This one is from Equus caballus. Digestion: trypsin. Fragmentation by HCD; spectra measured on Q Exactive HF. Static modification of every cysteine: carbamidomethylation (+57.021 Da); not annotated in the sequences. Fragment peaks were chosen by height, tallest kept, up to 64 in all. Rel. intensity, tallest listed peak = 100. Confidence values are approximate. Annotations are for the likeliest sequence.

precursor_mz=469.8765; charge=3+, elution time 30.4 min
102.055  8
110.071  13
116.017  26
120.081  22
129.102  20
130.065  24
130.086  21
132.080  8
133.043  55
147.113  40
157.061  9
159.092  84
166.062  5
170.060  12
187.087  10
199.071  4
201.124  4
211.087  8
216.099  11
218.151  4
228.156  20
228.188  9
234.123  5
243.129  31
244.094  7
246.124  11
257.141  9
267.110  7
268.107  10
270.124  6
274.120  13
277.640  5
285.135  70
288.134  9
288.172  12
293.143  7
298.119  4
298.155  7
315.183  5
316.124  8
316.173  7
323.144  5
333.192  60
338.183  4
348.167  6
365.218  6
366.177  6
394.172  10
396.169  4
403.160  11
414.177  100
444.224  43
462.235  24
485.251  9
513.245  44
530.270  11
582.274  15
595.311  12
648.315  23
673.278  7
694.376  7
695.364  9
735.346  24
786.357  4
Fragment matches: b3 414.177 | Imm-W 159.092 | b2 285.135 | y2 333.192 | Imm-C(cam) 133.043 | b4 513.245 | y3-18 444.224 | y1 147.113 | y5 735.346 | y3 462.235 | y4 648.315 | Imm-F 120.081 | y1-17 130.086 | y1-18 129.102 | Imm-H 110.071 | int. SW 274.120 | int. SW-28 246.124 | int. SWE 403.160 | a4 485.251 | a2 257.141 | Imm-E 102.055 | b5 673.278 | int. HE 267.110 | int. HEV 366.177 | int. HEV-18 348.167 | y2-18 315.183 | b3-18 396.169
Match: FHEVCSWEWK
Confidence in the match: 99%
Next best: nothing close
Calculated mass: 1406.6078 Da; Backbone bonds with an ion: 8 of 9; Protein: Jacalin-type lectin domain-containing protein (A0A3Q2GSZ5); Protein positions: 257-266; Residues whose order the peaks leave open: F1-H2